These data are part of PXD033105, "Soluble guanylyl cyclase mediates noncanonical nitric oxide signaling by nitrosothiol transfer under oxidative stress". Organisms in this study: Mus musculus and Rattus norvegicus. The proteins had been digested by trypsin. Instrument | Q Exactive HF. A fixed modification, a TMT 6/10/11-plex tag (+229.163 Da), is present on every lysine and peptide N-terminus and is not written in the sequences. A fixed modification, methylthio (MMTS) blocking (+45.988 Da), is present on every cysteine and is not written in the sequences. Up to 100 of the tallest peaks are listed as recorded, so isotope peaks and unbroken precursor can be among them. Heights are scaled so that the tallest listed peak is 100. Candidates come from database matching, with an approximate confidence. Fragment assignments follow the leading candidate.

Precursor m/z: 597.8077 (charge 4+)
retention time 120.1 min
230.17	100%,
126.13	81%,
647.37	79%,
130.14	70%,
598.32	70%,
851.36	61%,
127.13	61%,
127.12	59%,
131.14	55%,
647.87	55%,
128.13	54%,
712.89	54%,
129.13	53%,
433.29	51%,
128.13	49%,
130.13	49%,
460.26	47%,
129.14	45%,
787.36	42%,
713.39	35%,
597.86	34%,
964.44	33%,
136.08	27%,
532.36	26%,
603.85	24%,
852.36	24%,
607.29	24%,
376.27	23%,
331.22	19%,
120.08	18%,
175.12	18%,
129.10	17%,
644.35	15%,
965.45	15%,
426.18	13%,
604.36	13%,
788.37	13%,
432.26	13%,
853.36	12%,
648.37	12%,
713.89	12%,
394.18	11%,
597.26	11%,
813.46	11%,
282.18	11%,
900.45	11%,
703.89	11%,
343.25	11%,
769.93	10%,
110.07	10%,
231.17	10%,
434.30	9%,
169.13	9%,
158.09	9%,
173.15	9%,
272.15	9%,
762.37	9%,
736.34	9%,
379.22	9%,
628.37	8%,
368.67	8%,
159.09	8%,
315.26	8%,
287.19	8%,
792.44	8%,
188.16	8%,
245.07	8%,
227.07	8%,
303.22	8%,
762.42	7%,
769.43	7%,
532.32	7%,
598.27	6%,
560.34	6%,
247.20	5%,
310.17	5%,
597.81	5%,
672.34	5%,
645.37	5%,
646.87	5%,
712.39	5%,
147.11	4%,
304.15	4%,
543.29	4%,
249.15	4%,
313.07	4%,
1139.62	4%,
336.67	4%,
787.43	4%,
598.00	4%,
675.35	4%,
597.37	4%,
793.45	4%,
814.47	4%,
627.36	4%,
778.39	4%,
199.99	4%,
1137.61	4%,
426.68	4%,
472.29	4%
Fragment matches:
reporter ion	126.13
reporter ion	127.12
reporter ion	127.13
reporter ion	128.13
reporter ion	128.13
reporter ion	129.13
reporter ion	129.14
reporter ion	130.13
reporter ion	130.14
reporter ion	131.14
int. ED-H2O	227.07
whole tag	230.17
whole tag 13C	231.17
int. ED	245.07
a1	303.22
b1	331.22
y1	376.27
a2	432.26
y2	433.29
y2 13C	434.30
b2	460.26
int. SSK	532.32
y3	532.36
b3-CH4SO	543.29
y6^2	560.34
precursor^4	597.81
y7^2	603.85
y7^2 13C	604.36
b3	607.29
y8^2	647.37
y8^2 13C	647.87
y8^2 13C2	648.37
b4-CH4SO	672.34
int. SKDD	675.35
y9-H2O^2	703.89
y9^2	712.89
y9^2 13C	713.39
y9^2 13C2	713.89
b4	736.34
y5	762.42
y10^2	769.43
y10^2 13C	769.93
b5-CH4SO	787.36
b5-CH4SO 13C	788.37
b5	851.36
b5 13C	852.36
b5 13C2	853.36
b6-CH4SO	900.45
b6	964.44
b6 13C	965.45
Best candidate: TEM[Oxidation]EDLMSSKDDVGK - firm, 99%
PTMs: oxidation on M3
Calculated monoisotopic mass: 2387.2169 Da
Precursor error: -6.3 ppm
Explained intensity: 75%
Backbone bonds with an ion: 13 of 14
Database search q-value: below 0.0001